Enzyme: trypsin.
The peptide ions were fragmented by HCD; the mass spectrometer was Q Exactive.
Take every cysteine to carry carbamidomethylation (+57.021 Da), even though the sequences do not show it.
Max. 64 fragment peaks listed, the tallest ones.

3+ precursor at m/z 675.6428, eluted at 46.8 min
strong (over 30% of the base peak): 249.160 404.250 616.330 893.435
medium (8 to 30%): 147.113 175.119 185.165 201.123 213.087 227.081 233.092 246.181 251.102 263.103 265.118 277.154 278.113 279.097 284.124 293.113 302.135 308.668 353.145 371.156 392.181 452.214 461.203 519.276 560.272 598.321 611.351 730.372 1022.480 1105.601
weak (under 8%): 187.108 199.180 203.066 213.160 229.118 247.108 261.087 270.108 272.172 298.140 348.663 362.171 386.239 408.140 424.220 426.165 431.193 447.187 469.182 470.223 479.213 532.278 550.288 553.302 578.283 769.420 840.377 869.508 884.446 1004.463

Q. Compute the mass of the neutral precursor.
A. Mass (neutral) 2023.907 Da, computed as (m/z − 1.00728) × 3.

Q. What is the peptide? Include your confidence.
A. YLDSVFDYEYNPDGTVK, 0.99

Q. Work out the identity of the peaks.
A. 147.113: y1, 187.108: SV internal, 201.123: TV internal, 203.066: DS internal, 213.087: PD internal, 229.118: LD internal, 246.181: y2, 249.160: a2, 251.102: DY-CO internal, 263.103: FD internal, 265.118: YE-CO internal, 270.108: PDG internal, 277.154: b2, 278.113: YN internal, 279.097: DY internal, 284.124: DSV-H2O internal, 293.113: YE internal, 302.135: DSV internal, 308.668: y6²⁺, 362.171: VFD internal, 371.156: PDGT internal, 386.239: y4-H2O, 392.181: b3, 404.250: y4, 408.140: DYE internal, 426.165: FDY internal, 461.203: b4-H2O, 470.223: PDGTV internal, 479.213: b4, 519.276: y5, 550.288: a5, 560.272: b5-H2O, 578.283: b5, 598.321: y6-H2O, 616.330: y6, 730.372: y7, 840.377: b7, 893.435: y8, 1004.463: y9-H2O, 1022.480: y9